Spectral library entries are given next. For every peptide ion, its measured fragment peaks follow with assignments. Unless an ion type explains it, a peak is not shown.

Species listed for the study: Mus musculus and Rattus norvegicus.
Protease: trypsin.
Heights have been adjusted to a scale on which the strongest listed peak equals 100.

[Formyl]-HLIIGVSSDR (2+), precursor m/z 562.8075
110.071 / 22 [imm H]
138.066 / 5 [a(1)]
158.092 / 3 [y(1)-NH3]
166.061 / 75 [b(1)]
175.119 / 25 [y(1)]
187.109 / 2 [int. VS]
251.150 / 22 [a(2)]
261.134 / 16 [b(2)-H2O]
279.145 / 100 [b(2)]
360.152 / 2 [y(3)-NH3]
364.234 / 11 [a(3)]
374.219 / 7 [b(3)-H2O]
392.229 / 22 [b(3)]
447.184 / 4 [y(4)-NH3]
464.208 / 10 [y(4)]
505.318 / 2 [b(4)]
553.802 / 19 [precursor-H2O^2]
603.270 / 3 [y(6)-NH3]
620.300 / 59 [y(6)]
733.382 / 65 [y(7)]
846.465 / 50 [y(8)]
959.549 / 9 [y(9)]
Probability: 90%

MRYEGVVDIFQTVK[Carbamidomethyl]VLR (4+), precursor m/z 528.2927
101.071 / 6 [imm Q]
120.081 / 75 [imm F]
136.076 / 12 [imm Y]
175.119 / 24 [y(1)]
183.113 / 5 [int. TV-H2O]
187.108 / 9 [int. VD-CO]
201.123 / 59 [int. TV]
215.103 / 17 [int. VD]
229.118 / 25 [int. DI]
271.122 / 11 [b(2)-NH3]
276.134 / 28 [int. FQ]
288.149 / 7 [b(2)]
288.203 / 13 [y(2)]
293.111 / 5 [int. YE]
328.186 / 9 [int. VDI]
359.172 / 5 [int. FQT-H2O]
368.677 / 4 [b(6)^2]
377.183 / 4 [int. FQT]
386.754 / 5 [y(6)^2]
387.271 / 18 [y(3)]
434.189 / 5 [b(3)-NH3]
441.778 / 13 [y(7)-H2O^2]
442.273 / 27 [y(7)-NH3^2]
450.783 / 6 [y(7)^2]
515.311 / 7 [y(8)-H2O^2]
524.318 / 47 [y(8)^2]
552.259 / 6 [a(4)]
572.389 / 29 [y(4)]
580.253 / 20 [b(4)]
580.861 / 11 [y(9)^2]
609.281 / 11 [a(5)]
629.360 / 4 [y(10)-H2O^2]
637.275 / 96 [b(5)]
638.378 / 21 [y(10)^2]
671.456 / 35 [y(5)]
687.903 / 10 [y(11)^2]
708.348 / 75 [a(6)]
736.344 / 100 [b(6)]
772.503 / 85 [y(6)]
882.544 / 4 [y(7)-H2O]
883.538 / 10 [y(7)-NH3]
900.561 / 48 [y(7)]
950.432 / 19 [b(8)]
1047.629 / 27 [y(8)]
Probability: 90%